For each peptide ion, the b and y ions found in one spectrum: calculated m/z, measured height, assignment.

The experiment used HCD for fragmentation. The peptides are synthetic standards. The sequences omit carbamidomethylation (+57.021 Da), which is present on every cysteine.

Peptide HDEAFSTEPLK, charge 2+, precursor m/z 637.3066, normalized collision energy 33
147.113: 62 y1; 253.093: 80 b2; 260.197: 22 y2; 357.250: 100 y3; 382.136: 22 b3; 453.173: 25 b4; 459.185: 6 b8²⁺; 486.292: 5 y4;
587.340: 6 y5; 600.241: 22 b5; 674.372: 13 y6; 687.273: 10 b6; 788.321: 9 b7; 821.440: 19 y7; 892.477: 28 y8; 917.364: 66 b8;
1021.520: 38 y9; 1127.500: 5 b10; 1136.547: 68 y10

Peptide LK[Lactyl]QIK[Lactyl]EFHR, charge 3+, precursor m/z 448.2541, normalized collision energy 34
156.593: 4 y2²⁺; 175.119: 70 y1; 230.127: 6 y3²⁺; 312.178: 43 y2; 314.207: 50 b2; 394.706: 19 y5²⁺; 442.266: 54 b3; 451.248: 10 y6²⁺;
459.246: 71 y3; 515.277: 2 y7²⁺; 555.350: 10 b4; 588.289: 100 y4; 615.336: 9 y8²⁺; 788.405: 80 y5; 901.489: 45 y6; 1029.548: 13 y7

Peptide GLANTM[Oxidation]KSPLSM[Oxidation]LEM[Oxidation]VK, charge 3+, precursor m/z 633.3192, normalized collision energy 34
147.113: 43 y1; 171.113: 38 b2; 242.150: 10 b3; 246.181: 14 y2; 356.193: 53 b4; 457.241: 100 b5; 522.259: 12 y4; 540.277: 41 y9²⁺;
604.276: 86 b6

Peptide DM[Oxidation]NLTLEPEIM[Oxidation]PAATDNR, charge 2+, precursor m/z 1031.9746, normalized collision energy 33
175.119: 23 y1; 263.070: 52 b2; 289.162: 76 y2; 377.113: 81 b3; 490.197: 22 b4; 505.237: 18 y4; 576.274: 10 y5; 591.244: 12 b5;
744.363: 65 y7; 891.399: 17 y8; 1230.578: 100 y11; 1359.621: 21 y12; 1558.713: 10 b14; 1573.753: 11 y14

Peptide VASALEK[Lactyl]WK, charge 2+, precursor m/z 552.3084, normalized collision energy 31
147.113: 61 y1; 171.113: 100 b2; 258.145: 46 b3; 329.182: 8 b4; 333.192: 20 y2; 388.221: 14 y5²⁺; 442.266: 2 b5; 533.308: 37 y3;
662.351: 37 y4; 775.435: 33 y5; 846.472: 34 y6; 933.504: 87 y7; 957.504: 4 b8; 1004.541: 35 y8

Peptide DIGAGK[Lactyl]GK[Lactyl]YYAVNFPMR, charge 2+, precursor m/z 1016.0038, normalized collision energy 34
175.119: 37 y1; 229.118: 17 b2; 286.140: 30 b3; 357.177: 9 b4; 403.212: 45 y3; 550.281: 19 y4; 664.324: 30 y5; 671.336: 5 b7;
763.392: 27 y6; 834.429: 41 y7; 871.452: 5 b8; 997.492: 44 y8; 1160.556: 78 y9; 1360.672: 22 y10; 1417.693: 100 y11; 1617.809: 15 y12;
1674.831: 18 y13; 1802.889: 6 y15

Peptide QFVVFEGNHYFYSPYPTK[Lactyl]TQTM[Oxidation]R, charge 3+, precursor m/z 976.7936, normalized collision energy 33
175.119: 13 y1; 276.134: 54 y4²⁺; 276.134: 54 b2; 375.203: 48 b3; 423.202: 9 y3; 426.716: 4 y6²⁺; 474.271: 3 b4; 477.240: 2 y7²⁺;
525.766: 61 y8²⁺; 551.261: 7 y4; 607.298: 3 y9²⁺; 652.308: 32 y5; 655.824: 5 y10²⁺; 699.340: 4 y11²⁺; 852.424: 15 y6; 953.472: 20 y7;
1050.525: 100 y8; 1058.505: 4 b9; 1213.588: 11 y9; 1221.569: 9 b10; 1228.055: 5 y19²⁺; 1310.641: 37 y10; 1327.123: 3 y21²⁺; 1368.637: 7 b11;
1397.673: 17 y11; 1560.736: 9 y12; 1707.805: 4 y13

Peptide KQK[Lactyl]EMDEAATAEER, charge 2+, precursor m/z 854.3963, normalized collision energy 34
175.119: 79 y1; 257.161: 3 b2; 304.162: 91 y2; 433.204: 4 y3; 504.241: 100 y4; 832.387: 3 b6; 1204.551: 80 b10; 1275.589: 5 b11;
1404.631: 33 b12; 1533.674: 20 b13